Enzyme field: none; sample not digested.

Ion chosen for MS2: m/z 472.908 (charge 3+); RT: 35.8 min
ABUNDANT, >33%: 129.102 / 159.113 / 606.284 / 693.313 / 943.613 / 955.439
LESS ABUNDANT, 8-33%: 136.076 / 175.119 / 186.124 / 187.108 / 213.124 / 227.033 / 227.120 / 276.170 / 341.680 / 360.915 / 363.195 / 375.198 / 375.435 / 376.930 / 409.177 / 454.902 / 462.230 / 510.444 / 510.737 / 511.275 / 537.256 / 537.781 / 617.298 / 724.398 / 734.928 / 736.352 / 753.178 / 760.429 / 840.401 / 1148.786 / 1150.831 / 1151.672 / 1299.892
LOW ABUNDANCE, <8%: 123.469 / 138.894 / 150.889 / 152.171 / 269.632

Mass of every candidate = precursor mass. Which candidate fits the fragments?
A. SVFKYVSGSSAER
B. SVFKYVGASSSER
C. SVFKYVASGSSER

The answer is A.

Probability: 99%
Assignments:
  136.076 Y immonium
  159.113 a2
  175.119 y1
  187.108 b2
  375.198 y3
  462.230 y4
  606.284 y6
  693.313 y7
  724.398 b6
  955.439 y9